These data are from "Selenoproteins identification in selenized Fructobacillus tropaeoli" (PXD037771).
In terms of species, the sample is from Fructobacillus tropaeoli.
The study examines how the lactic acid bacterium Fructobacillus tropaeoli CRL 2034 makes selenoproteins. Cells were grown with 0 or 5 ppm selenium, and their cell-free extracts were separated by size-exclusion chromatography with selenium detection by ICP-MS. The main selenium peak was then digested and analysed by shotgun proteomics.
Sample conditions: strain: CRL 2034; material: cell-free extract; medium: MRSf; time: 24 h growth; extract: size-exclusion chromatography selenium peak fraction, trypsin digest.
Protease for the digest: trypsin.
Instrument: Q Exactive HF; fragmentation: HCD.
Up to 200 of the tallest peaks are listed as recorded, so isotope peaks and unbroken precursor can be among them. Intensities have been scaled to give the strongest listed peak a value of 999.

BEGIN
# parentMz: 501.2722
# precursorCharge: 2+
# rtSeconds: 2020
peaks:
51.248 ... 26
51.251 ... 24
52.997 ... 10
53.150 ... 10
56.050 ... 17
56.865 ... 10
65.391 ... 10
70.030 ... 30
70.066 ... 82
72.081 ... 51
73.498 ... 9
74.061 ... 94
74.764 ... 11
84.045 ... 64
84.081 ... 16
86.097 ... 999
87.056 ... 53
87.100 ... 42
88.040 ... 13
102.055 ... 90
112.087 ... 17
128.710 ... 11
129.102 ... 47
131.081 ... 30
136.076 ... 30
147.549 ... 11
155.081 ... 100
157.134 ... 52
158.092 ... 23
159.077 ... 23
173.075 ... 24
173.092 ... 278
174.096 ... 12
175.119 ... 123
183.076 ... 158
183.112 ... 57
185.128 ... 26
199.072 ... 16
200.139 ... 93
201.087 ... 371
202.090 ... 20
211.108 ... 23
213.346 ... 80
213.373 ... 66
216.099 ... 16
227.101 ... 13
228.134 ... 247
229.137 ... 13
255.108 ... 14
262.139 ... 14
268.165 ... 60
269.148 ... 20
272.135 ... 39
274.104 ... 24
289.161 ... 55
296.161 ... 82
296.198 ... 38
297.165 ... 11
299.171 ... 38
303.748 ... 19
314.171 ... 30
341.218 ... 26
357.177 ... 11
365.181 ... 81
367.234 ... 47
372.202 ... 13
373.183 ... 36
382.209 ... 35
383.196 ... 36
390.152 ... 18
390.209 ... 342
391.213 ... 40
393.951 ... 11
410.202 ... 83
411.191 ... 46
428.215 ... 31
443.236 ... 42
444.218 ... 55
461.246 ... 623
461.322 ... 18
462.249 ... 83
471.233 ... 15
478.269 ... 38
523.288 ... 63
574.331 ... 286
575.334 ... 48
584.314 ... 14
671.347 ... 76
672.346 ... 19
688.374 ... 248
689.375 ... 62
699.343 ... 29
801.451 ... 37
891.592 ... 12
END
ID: EALNLATNR
Estimated probability: 0.99
Modified residues: none
Formula: C41H72N14O15
Share of listed intensity explained: 79%
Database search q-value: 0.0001
Order not fixed by the main ion series: E1-A2
Labelled peaks:
  74.061 T immonium
  84.045 E-H2O immonium
  86.097 L/I immonium
  87.056 N immonium
  87.100 L/I immonium isotope
  102.055 a1+
  112.087 R-NH3 immonium
  157.134 internal-AL-CO
  158.092 y1-NH3+
  173.092 a2+
  174.096 a2+ isotope
  175.119 y1+
  183.076 b2-H2O+
  185.128 internal-AL
  200.139 internal-LN-CO
  201.087 b2+
  202.090 b2+ isotope
  216.099 internal-TN
  228.134 internal-LN
  229.137 internal-LN isotope
  272.135 y2-NH3+
  289.161 y2+
  296.161 b3-H2O+
  297.165 b3-H2O+ isotope
  299.171 internal-ALN
  314.171 b3+
  341.218 internal-LNL
  372.202 y3-H2O+
  373.183 y3-NH3+
  390.209 y3+
  391.213 y3+ isotope
  410.202 b4-H2O+
  411.191 b4-NH3+
  428.215 b4+
  443.236 y4-H2O+
  444.218 y4-NH3+
  461.246 y4+
  462.249 y4+ isotope
  523.288 b5-H2O+
  574.331 y5+
  575.334 y5+ isotope
  671.347 y6-NH3+
  672.346 y6-NH3+ isotope
  688.374 y6+
  689.375 y6+ isotope
  801.451 y7+